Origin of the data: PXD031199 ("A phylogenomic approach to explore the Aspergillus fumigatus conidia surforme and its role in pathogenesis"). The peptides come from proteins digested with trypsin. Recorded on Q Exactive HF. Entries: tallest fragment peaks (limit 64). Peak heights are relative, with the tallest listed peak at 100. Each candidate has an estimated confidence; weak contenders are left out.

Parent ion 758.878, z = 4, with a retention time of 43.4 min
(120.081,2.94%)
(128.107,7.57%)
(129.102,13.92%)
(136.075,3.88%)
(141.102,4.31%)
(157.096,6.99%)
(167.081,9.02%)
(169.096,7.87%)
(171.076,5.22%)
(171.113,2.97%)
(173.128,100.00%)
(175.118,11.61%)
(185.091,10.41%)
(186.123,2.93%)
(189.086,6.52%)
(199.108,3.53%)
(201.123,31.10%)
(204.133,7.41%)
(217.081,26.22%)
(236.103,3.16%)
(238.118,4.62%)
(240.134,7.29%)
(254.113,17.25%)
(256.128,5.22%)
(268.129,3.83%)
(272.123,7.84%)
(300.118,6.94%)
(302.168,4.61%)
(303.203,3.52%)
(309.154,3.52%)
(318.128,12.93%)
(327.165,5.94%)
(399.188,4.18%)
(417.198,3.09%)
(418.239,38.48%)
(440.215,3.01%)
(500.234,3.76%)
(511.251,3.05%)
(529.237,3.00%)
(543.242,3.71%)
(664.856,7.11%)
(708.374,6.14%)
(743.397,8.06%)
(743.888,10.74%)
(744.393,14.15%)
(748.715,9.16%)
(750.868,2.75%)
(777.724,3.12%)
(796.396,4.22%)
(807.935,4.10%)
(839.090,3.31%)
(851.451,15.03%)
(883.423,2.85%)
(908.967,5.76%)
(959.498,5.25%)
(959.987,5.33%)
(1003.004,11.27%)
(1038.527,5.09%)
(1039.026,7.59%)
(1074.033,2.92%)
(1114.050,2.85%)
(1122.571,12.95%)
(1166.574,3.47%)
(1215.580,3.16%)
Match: TVTDTPSSPAASTDSKASPFGGARPIDTAAR
Confidence in the match: near certain
Other possibilities: n/a
Monoisotopic mass: 3031.4847 Da; Share of listed intensity explained: 88%; Cleavages seen: 20 of 30; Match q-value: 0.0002; Order not shown by the fragments: T1-V2, P6-S7, P19-R24, I26-D27, T28-A30
Annotation: 173.128 a(2) | 418.239 y(4) | 201.123 b(2) | 217.081 int. TD | 254.113 int. PSS-H2O | 851.451 y(17)++ | 744.393 y(15)++ M+1 | 1122.571 y(23)++ | 318.128 int. TDT | 175.118 y(1) | 1003.004 y(20)++ | 743.888 y(15)++ | 185.091 int. PS | 748.715 y(23)+++ | 167.081 int. PS-H2O | 743.397 y(7) | 169.096 int. PA | 272.123 int. PSS | 1039.026 y(21)++ M+1 | 240.134 int. PAA | 664.856 y(13)++ | 157.096 int. PS-CO | 300.118 int. TDT-H2O | 189.086 int. ST | 708.374 y(14)++ | 327.165 int. SPAA | 908.967 y(18)++ | 959.498 y(19)++ | 256.128 int. SPA | 171.076 int. ST-H2O | 1038.527 y(21)++ | 238.118 int. SPA-H2O | 302.168 b(3) | 141.102 int. PA-CO | 796.396 b(25)+++ | 399.188 b(4)-H2O | 807.935 y(16)++ | 500.234 b(5)-H2O | 543.242 int. PAASTD | 199.108 int. TP | 839.090 y(26)+++ | 777.724 y(24)+++ | 417.198 b(4) | 511.251 int. PSSPAA | 440.215 int. PSSPA | 171.113 int. TP-CO | 120.081 imm. F | 1074.033 y(22)++ | 1114.050 y(23)-NH3++